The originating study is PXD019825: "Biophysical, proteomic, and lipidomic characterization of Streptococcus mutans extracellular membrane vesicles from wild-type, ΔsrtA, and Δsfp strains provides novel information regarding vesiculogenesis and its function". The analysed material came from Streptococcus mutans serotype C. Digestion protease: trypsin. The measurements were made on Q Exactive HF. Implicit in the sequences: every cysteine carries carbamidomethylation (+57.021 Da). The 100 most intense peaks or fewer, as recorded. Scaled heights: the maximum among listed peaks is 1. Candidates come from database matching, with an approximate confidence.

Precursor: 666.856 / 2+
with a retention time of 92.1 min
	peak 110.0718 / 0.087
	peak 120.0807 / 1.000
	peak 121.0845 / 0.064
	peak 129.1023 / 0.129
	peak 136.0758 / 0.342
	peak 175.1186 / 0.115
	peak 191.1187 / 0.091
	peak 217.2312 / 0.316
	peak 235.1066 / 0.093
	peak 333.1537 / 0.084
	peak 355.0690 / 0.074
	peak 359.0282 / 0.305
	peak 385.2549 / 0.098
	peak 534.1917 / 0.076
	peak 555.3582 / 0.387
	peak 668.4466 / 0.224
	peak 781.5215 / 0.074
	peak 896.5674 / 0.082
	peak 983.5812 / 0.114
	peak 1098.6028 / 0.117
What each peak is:
175.1186: y1
385.2549: y3
555.3582: y5
781.5215: y7
896.5674: y8
983.5812: y9
1098.6028: y10
235.1066: b2
534.1917: b5-H2O
120.0807: immonium F
121.0845: immonium F+i
Best match: FSDSDLIGLPIR, probable
Modifications: none | Calculated monoisotopic mass: 1331.7085 Da | Matched intensity: 57% | Bonds covered: 7 of 11 | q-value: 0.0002 | Protein match: Proline--tRNA ligase (proS, Q8DSJ9) | Species: Streptococcus mutans | Precursor neutral mass: 1331.697 Da | Order not fixed by the main ion series: F1-S2, G8-L9, P10-I11